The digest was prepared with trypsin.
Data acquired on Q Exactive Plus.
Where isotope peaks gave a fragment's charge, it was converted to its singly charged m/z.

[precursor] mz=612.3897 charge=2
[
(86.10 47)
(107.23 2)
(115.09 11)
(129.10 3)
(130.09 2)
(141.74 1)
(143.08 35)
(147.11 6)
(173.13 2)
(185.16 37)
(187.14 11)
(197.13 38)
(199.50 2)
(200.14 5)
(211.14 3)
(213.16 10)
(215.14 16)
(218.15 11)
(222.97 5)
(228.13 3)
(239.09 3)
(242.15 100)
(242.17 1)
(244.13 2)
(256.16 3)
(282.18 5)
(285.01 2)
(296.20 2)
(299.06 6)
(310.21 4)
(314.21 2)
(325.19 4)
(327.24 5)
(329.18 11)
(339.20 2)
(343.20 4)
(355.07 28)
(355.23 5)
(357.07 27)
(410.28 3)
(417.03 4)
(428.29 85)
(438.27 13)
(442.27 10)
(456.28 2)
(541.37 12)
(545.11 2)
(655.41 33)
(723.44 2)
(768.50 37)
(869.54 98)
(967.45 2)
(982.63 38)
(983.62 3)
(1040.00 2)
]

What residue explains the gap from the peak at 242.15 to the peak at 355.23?
The peaks are 113.08 apart, matching leucine or isoleucine (L/I) with residue mass 113.08.

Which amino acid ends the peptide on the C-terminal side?
The residue is lysine (K).

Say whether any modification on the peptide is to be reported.
The answer is no.

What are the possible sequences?
AAVITINLPLAK
Conf.: 99%

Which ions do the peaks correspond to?
y1 147.11, y2 218.15, y4 428.29, y5 541.37, y6 655.41, y7 768.50, y8 869.54, y9 982.63, b2 143.08, b3 242.15, b4 355.23, b5 456.28, y1-H2O 129.10, y1-NH3 130.09, y2-H2O 200.14, y3-NH3 314.21, y4-H2O 410.28, b5-H2O 438.27, a2 115.09, a4 327.24, VI-CO internal 185.16, IT-CO internal 187.14, IT-H2O internal 197.13, LP internal 211.14, VI internal 213.16, IT internal 215.14, IN internal 228.13, PLA internal 282.18, NLP internal 325.19, TIN internal 329.18, ITIN internal 442.27, imm(L/I) 86.10

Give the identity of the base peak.
m/z 242.15 is b3: the first 3 residues (AAV), charge 1+.

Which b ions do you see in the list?
b2, b3, b4 and b5.

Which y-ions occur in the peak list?
y1, y2, y4, y5, y6, y7, y8 and y9.

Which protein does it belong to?
ADP-dependent (S)-NAD(P)H-hydrate dehydratase (nnrD, A0A060HFT7), residues 2 to 13.